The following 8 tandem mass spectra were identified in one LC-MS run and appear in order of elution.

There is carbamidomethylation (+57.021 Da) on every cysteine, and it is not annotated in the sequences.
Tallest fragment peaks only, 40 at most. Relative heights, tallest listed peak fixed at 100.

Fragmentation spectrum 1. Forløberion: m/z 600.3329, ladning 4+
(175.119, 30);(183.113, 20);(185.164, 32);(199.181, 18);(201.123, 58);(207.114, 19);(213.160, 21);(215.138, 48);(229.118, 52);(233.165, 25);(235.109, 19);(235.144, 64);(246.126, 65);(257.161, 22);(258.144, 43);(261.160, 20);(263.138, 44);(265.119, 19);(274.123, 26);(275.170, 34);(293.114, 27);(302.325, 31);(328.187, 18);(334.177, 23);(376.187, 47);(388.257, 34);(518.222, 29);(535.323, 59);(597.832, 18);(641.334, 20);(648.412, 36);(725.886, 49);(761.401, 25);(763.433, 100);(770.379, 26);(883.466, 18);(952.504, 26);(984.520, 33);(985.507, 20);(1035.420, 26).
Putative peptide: VYAAQHKPDIVIDAIDLFIQK isolated at M+1, high
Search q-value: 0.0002
Interpreted peaks:
(175.119, 30) [?];(183.113, 20) [?];(185.164, 32) [?];(199.181, 18) [?];(201.123, 58) [?];(207.114, 19) [?];(213.160, 21) [?];(215.138, 48) [?];(229.118, 52) [?];(233.165, 25) [?];(235.109, 19) [?];(235.144, 64) [a2];(246.126, 65) [?];(257.161, 22) [y2-H2O];(258.144, 43) [y2-NH3];(261.160, 20) [?];(263.138, 44) [b2];(265.119, 19) [?];(274.123, 26) [?];(275.170, 34) [y2];(293.114, 27) [?];(302.325, 31) [?];(328.187, 18) [internal-DIV];(334.177, 23) [b3];(376.187, 47) [internal-DLF];(388.257, 34) [y3];(518.222, 29) [?];(535.323, 59) [y4];(597.832, 18) [?];(641.334, 20) [?];(648.412, 36) [y5];(725.886, 49) [b13++];(761.401, 25) [b14++];(763.433, 100) [y6];(770.379, 26) [?];(883.466, 18) [?];(952.504, 26) [?];(984.520, 33) [?];(985.507, 20) [?];(1035.420, 26) [?].

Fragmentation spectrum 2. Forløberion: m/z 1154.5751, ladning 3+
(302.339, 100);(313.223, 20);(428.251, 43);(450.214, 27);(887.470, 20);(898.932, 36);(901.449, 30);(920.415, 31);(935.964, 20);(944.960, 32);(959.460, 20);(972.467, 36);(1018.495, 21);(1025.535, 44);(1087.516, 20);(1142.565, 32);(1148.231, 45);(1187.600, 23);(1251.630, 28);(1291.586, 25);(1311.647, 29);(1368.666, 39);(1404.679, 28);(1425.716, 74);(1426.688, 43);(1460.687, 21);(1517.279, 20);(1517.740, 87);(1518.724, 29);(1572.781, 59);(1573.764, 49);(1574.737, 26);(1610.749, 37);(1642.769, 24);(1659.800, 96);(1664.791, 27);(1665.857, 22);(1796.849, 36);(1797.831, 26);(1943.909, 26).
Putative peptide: KLADNCSGLQGFLIFHSFGGGTGAGFGSLFLER isolated at M+1, high
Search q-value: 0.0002 | Protein match: Tubulin alpha chain (QR46_0176, A0A132P0L0)
Interpreted peaks:
(302.339, 100) [?];(313.223, 20) [b3];(428.251, 43) [b4];(450.214, 27) [?];(887.470, 20) [?];(898.932, 36) [y18++];(901.449, 30) [b16++];(920.415, 31) [?];(935.964, 20) [b17-H2O++];(944.960, 32) [b17++];(959.460, 20) [b9];(972.467, 36) [y19++];(1018.495, 21) [b18++];(1025.535, 44) [y9];(1087.516, 20) [b10];(1142.565, 32) [?];(1148.231, 45) [precursor-H2O+++];(1187.600, 23) [y23++];(1251.630, 28) [y24++];(1291.586, 25) [b12];(1311.647, 29) [y13];(1368.666, 39) [y14];(1404.679, 28) [b13];(1425.716, 74) [y15];(1426.688, 43) [?];(1460.687, 21) [?];(1517.279, 20) [?];(1517.740, 87) [b14];(1518.724, 29) [?];(1572.781, 59) [y16];(1573.764, 49) [?];(1574.737, 26) [y30++];(1610.749, 37) [?];(1642.769, 24) [y17-NH3];(1659.800, 96) [y17];(1664.791, 27) [?];(1665.857, 22) [?];(1796.849, 36) [y18];(1797.831, 26) [?];(1943.909, 26) [y19].

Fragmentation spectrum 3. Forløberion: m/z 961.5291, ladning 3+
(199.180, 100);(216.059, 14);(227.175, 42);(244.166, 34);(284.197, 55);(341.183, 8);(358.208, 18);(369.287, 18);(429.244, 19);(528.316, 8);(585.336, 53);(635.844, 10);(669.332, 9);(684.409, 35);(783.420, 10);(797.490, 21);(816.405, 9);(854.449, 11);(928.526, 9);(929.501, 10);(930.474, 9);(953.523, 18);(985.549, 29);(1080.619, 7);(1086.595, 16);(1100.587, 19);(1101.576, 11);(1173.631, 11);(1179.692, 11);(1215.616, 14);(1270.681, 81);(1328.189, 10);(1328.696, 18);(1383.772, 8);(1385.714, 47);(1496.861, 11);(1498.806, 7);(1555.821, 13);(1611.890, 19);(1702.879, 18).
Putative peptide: IIGINTALFHVFGIDPSTGMLVGVANPK isolated at M+1, very high
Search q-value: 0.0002
Interpreted peaks:
(199.180, 100) [a2];(216.059, 14) [?];(227.175, 42) [b2];(244.166, 34) [y2];(284.197, 55) [b3];(341.183, 8) [y3-NH3];(358.208, 18) [y3];(369.287, 18) [?];(429.244, 19) [y4];(528.316, 8) [y5];(585.336, 53) [y6];(635.844, 10) [y13++];(669.332, 9) [?];(684.409, 35) [y7];(783.420, 10) [?];(797.490, 21) [y8];(816.405, 9) [?];(854.449, 11) [?];(928.526, 9) [y9];(929.501, 10) [?];(930.474, 9) [?];(953.523, 18) [?];(985.549, 29) [y10];(1080.619, 7) [b10];(1086.595, 16) [y11];(1100.587, 19) [?];(1101.576, 11) [?];(1173.631, 11) [y12];(1179.692, 11) [b11];(1215.616, 14) [?];(1270.681, 81) [y13];(1328.189, 10) [y26++];(1328.696, 18) [y26++ iso1];(1383.772, 8) [b13];(1385.714, 47) [y14];(1496.861, 11) [b14];(1498.806, 7) [y15];(1555.821, 13) [y16];(1611.890, 19) [b15];(1702.879, 18) [y17].

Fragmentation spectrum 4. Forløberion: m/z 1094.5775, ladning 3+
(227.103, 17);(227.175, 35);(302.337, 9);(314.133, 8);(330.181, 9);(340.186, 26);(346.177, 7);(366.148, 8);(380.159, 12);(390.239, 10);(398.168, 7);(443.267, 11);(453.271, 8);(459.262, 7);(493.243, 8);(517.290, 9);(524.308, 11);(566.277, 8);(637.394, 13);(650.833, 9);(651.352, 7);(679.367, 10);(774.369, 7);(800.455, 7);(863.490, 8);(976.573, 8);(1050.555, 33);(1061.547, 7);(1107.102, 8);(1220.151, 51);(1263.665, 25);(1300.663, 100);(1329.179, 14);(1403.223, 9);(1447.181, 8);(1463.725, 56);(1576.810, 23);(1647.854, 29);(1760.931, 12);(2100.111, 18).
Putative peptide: ILYSFMSPELPELLALYPEATKQEGWVR isolated at M+1, high
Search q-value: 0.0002
Interpreted peaks:
(227.103, 17) [internal-PE];(227.175, 35) [b2];(302.337, 9) [?];(314.133, 8) [internal-SPE];(330.181, 9) [?];(340.186, 26) [internal-PEL];(346.177, 7) [?];(366.148, 8) [internal-SFM];(380.159, 12) [internal-YSF-H2O];(390.239, 10) [b3];(398.168, 7) [internal-YSF];(443.267, 11) [?];(453.271, 8) [internal-LPEL];(459.262, 7) [b4-H2O];(493.243, 8) [?];(517.290, 9) [y4];(524.308, 11) [internal-PELLA];(566.277, 8) [internal-PELPE];(637.394, 13) [internal-PELLAL];(650.833, 9) [y11++];(651.352, 7) [?];(679.367, 10) [internal-PELPEL];(774.369, 7) [?];(800.455, 7) [?];(863.490, 8) [?];(976.573, 8) [?];(1050.555, 33) [y18++];(1061.547, 7) [?];(1107.102, 8) [y19++];(1220.151, 51) [y21++];(1263.665, 25) [y22++];(1300.663, 100) [y11];(1329.179, 14) [y23++];(1403.223, 9) [?];(1447.181, 8) [?];(1463.725, 56) [y12];(1576.810, 23) [y13];(1647.854, 29) [y14];(1760.931, 12) [y15];(2100.111, 18) [y18].

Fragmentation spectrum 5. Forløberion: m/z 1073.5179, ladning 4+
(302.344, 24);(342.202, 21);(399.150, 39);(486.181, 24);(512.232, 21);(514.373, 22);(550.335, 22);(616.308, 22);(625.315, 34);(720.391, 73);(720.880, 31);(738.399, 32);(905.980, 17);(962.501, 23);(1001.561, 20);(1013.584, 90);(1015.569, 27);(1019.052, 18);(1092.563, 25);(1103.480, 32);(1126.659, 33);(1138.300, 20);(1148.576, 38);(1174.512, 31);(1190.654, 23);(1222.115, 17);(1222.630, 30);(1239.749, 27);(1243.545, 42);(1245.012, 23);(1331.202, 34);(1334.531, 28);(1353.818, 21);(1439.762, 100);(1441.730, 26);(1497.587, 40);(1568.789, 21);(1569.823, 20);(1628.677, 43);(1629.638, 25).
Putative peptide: HSVLLDCYDACYMPADDLLLLELEPGFHETAADLLLR isolated at M+2, high
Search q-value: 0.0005
Interpreted peaks:
(302.344, 24) [?];(342.202, 21) [y6-NH3++];(399.150, 39) [internal-PADD];(486.181, 24) [?];(512.232, 21) [internal-PADDL];(514.373, 22) [y4];(550.335, 22) [b5];(616.308, 22) [?];(625.315, 34) [internal-PADDLL];(720.391, 73) [y13++];(720.880, 31) [?];(738.399, 32) [?];(905.980, 17) [y16++];(962.501, 23) [y17++];(1001.561, 20) [y9];(1013.584, 90) [?];(1015.569, 27) [?];(1019.052, 18) [y18++];(1092.563, 25) [?];(1103.480, 32) [b9];(1126.659, 33) [?];(1138.300, 20) [?];(1148.576, 38) [?];(1174.512, 31) [b10];(1190.654, 23) [?];(1222.115, 17) [?];(1222.630, 30) [?];(1239.749, 27) [?];(1243.545, 42) [?];(1245.012, 23) [?];(1331.202, 34) [y24++];(1334.531, 28) [b11];(1353.818, 21) [?];(1439.762, 100) [y13];(1441.730, 26) [?];(1497.587, 40) [b12];(1568.789, 21) [y14];(1569.823, 20) [?];(1628.677, 43) [b13];(1629.638, 25) [?].

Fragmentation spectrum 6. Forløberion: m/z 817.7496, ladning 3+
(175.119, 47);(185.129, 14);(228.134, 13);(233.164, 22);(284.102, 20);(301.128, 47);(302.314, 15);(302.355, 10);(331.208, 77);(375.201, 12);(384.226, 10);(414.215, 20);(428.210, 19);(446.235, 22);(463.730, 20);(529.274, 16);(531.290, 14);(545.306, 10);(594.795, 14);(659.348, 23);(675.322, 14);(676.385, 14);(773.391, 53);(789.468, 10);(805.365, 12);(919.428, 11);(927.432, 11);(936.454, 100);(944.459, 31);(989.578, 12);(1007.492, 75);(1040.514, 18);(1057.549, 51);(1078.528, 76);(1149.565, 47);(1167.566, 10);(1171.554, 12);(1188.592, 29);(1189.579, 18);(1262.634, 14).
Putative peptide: WNIFNPTALMLAAAYNNVDGVR isolated at M+1, very high
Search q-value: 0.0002
Interpreted peaks:
(175.119, 47) [y1];(185.129, 14) [internal-AL];(228.134, 13) [internal-NI];(233.164, 22) [?];(284.102, 20) [b2-NH3];(301.128, 47) [b2];(302.314, 15) [?];(302.355, 10) [?];(331.208, 77) [y3];(375.201, 12) [internal-NIF];(384.226, 10) [?];(414.215, 20) [b3];(428.210, 19) [?];(446.235, 22) [y4];(463.730, 20) [?];(529.274, 16) [?];(531.290, 14) [?];(545.306, 10) [y5];(594.795, 14) [?];(659.348, 23) [y6];(675.322, 14) [b5];(676.385, 14) [?];(773.391, 53) [y7];(789.468, 10) [?];(805.365, 12) [?];(919.428, 11) [y8-NH3];(927.432, 11) [b8-NH3];(936.454, 100) [y8];(944.459, 31) [b8];(989.578, 12) [?];(1007.492, 75) [y9];(1040.514, 18) [b9-NH3];(1057.549, 51) [b9];(1078.528, 76) [y10];(1149.565, 47) [y11];(1167.566, 10) [?];(1171.554, 12) [b10-NH3];(1188.592, 29) [b10];(1189.579, 18) [?];(1262.634, 14) [?].

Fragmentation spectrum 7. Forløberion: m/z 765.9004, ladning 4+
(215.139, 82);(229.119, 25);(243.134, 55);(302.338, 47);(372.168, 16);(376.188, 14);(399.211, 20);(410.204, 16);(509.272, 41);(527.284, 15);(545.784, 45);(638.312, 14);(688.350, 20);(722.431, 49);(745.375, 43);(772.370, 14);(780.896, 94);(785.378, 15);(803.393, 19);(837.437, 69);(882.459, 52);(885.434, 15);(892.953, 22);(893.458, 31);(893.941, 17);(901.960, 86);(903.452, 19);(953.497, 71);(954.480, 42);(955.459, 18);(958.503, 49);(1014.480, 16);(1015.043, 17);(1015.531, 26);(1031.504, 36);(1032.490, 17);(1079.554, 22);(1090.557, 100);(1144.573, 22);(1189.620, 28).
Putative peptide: EIANVEFVELLELANWVHACPILSHR isolated at M+1, very high
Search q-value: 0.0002
Interpreted peaks:
(215.139, 82) [a2];(229.119, 25) [internal-VE];(243.134, 55) [b2];(302.338, 47) [?];(372.168, 16) [internal-ANW];(376.188, 14) [internal-VEF];(399.211, 20) [y3];(410.204, 16) [b4-H2O];(509.272, 41) [b5-H2O];(527.284, 15) [b5];(545.784, 45) [y9++];(638.312, 14) [b6-H2O];(688.350, 20) [y11++];(722.431, 49) [y6];(745.375, 43) [y12++];(772.370, 14) [?];(780.896, 94) [y13++];(785.378, 15) [b7-H2O];(803.393, 19) [b7];(837.437, 69) [y14++];(882.459, 52) [y7];(885.434, 15) [b8-NH3];(892.953, 22) [y15-H2O++];(893.458, 31) [y15-H2O++ iso1];(893.941, 17) [?];(901.960, 86) [y15++];(903.452, 19) [?];(953.497, 71) [y8];(954.480, 42) [?];(955.459, 18) [?];(958.503, 49) [y16++];(1014.480, 16) [b9-NH3];(1015.043, 17) [y17++];(1015.531, 26) [?];(1031.504, 36) [b9];(1032.490, 17) [?];(1079.554, 22) [y18++];(1090.557, 100) [y9];(1144.573, 22) [?];(1189.620, 28) [y10].

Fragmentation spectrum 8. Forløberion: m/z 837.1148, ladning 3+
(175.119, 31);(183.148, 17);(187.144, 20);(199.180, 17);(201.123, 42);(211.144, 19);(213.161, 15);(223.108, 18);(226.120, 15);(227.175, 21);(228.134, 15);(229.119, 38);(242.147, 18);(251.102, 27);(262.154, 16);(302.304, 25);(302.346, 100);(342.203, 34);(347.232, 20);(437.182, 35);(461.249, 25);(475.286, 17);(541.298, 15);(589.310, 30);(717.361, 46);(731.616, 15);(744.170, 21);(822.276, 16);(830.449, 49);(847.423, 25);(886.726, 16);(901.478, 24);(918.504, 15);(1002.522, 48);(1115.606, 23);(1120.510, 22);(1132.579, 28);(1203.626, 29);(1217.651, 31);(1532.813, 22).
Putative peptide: SYWLGGLSLPTAFLTALQQQASR isolated at M+1, very high
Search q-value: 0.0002 | Protein match: Dynein heavy chain (QR46_2177, A0A132NUU8)
Interpreted peaks:
(175.119, 31) [y1];(183.148, 17) [?];(187.144, 20) [?];(199.180, 17) [?];(201.123, 42) [?];(211.144, 19) [?];(213.161, 15) [?];(223.108, 18) [a2];(226.120, 15) [?];(227.175, 21) [?];(228.134, 15) [internal-LGG];(229.119, 38) [?];(242.147, 18) [?];(251.102, 27) [b2];(262.154, 16) [y2];(302.304, 25) [?];(302.346, 100) [?];(342.203, 34) [?];(347.232, 20) [?];(437.182, 35) [b3];(461.249, 25) [y4];(475.286, 17) [?];(541.298, 15) [?];(589.310, 30) [y5];(717.361, 46) [y6];(731.616, 15) [?];(744.170, 21) [?];(822.276, 16) [?];(830.449, 49) [y7];(847.423, 25) [?];(886.726, 16) [?];(901.478, 24) [y8];(918.504, 15) [?];(1002.522, 48) [y9];(1115.606, 23) [y10];(1120.510, 22) [?];(1132.579, 28) [?];(1203.626, 29) [?];(1217.651, 31) [?];(1532.813, 22) [?].

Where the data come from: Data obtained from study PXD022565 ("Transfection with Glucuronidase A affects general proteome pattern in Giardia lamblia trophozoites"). The specimen is from Giardia duodenalis assemblage B. Experimental condition: strain: WBC6; material: trophozoites; genotype: wild type (untransfected); medium: modified TYI-S-33. The protein sample was treated with trypsin for digestion. Fragmentation was carried out by HCD, with Q Exactive HF as the instrument.